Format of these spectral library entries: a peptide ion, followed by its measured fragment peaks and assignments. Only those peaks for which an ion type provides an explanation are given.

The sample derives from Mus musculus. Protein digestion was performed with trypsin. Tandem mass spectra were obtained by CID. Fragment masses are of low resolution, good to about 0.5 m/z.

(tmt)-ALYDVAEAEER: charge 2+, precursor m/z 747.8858
301.23 | 11% = b1
304.20 | 31% = y2
414.32 | 20% = b2
504.17 | 25% = y4
549.39 | 5% = a3
577.18 | 8% = b3
692.31 | 100% = b4
693.27 | 5% = b4 iso1
704.27 | 8% = y6
738.80 | 13% = precursor-H2O^2+
785.28 | 3% = y7-H2O
791.34 | 20% = b5
803.35 | 100% = y7
862.30 | 12% = b6
918.27 | 10% = y8
991.38 | 45% = b7
992.37 | 3% = b7 iso1
1062.33 | 12% = b8
1081.44 | 21% = y9
1191.65 | 54% = b9
1194.41 | 15% = y10
1195.51 | 5% = y10 iso1
1320.61 | 10% = b10
Est. probability: 99%

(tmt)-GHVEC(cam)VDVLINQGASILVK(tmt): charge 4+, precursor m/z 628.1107
376.13 | 100% = y1
475.22 | 58% = y2
476.13 | 13% = y2 iso1
563.40 | 16% = b8^2+
588.24 | 38% = y3
589.19 | 15% = y3 iso1
610.67 | 25% = b9-H2O^2+
652.41 | 6% = b4
676.60 | 16% = b10^2+
797.52 | 5% = b12^2+
861.35 | 6% = b14^2+
895.81 | 22% = b15-H2O^2+
905.00 | 7% = b15^2+
961.36 | 9% = b16^2+
Est. probability: 99%

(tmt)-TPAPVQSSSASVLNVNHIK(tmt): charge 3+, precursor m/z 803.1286
331.11 | 6% = b1
376.17 | 14% = y1
377.25 | 2% = y1 iso1
489.24 | 7% = y2
499.16 | 9% = b3
626.32 | 7% = y3
627.31 | 3% = y3 iso1
695.25 | 4% = b5
740.23 | 9% = y4 or y12-H2O^2+
749.73 | 100% = y12^2+
834.30 | 5% = b15^2+
955.06 | 10% = y16^2+
960.48 | 8% = b17^2+
1017.04 | 14% = b18^2+
1039.35 | 27% = y18^2+
Est. probability: 99%

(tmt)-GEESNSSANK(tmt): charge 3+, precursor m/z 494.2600
368.47 | 11% = y5^2+
417.37 | 47% = b6^2+
451.87 | 100% = b7-H2O^2+
460.93 | 29% = b7^2+
472.36 | 5% = y2-H2O
487.28 | 81% = b8-H2O^2+
490.29 | 80% = y2
491.37 | 6% = y2 iso1
544.70 | 27% = b9-H2O^2+ or b9-NH3^2+
553.42 | 17% = b9^2+
561.31 | 32% = y3
562.45 | 4% = y3 iso1
648.44 | 10% = y4
746.26 | 11% = b5
833.30 | 11% = b6
834.42 | 2% = b6 iso1
920.29 | 6% = b7
Est. probability: 99%

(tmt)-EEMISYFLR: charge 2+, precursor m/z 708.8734
488.02 | 17% = b2
598.06 | 9% = y4
684.99 | 7% = y5
700.06 | 100% = precursor-H2O^2+
732.19 | 8% = b4
801.11 | 8% = b5-H2O
819.02 | 16% = b5
982.33 | 14% = b6
1058.17 | 23% = y8
1129.33 | 20% = b7
1242.38 | 13% = b8
Est. probability: 99%